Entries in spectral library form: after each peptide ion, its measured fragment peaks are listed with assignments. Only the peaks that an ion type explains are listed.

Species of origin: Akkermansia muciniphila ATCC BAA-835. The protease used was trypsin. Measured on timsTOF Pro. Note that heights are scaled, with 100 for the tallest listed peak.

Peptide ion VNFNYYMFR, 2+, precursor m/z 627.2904
197.092 7 b2-NH3+
262.120 8 int(NF)
322.188 17 y2+
453.224 41 y3+
458.197 7 b4-NH3+
572.217 14 int(NYYM)
616.288 100 y4+
621.267 9 b5-NH3+
779.352 93 y5+
893.395 90 y6+
1023.448 8 y7-NH3+
1040.465 79 y7+
1137.476 13 y8-NH3+
Reliability: confident, 99%

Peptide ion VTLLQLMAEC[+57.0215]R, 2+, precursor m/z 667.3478
215.139 5 int(TL)
296.197 28 b3-H2O+
314.207 21 b3+
335.145 8 y2+
355.232 6 int(LLQ)
399.296 11 a4+
409.281 7 b4-H2O+
427.291 11 b4+
445.208 9 y7-H2O++
445.700 8 y7-NH3++
454.206 21 y7++
464.193 16 y3+
510.751 10 y8++
527.354 11 a5+
535.227 40 y4+
555.346 38 b5+
617.813 10 y10++
779.350 92 y6+
890.387 9 y7-NH3+
907.410 100 y7+
1020.492 49 y8+
1116.558 8 y9-NH3+
1133.581 7 y9+
1134.588 9 y9+ iso1
1333.692 23 parent+
Reliability: confident, 99%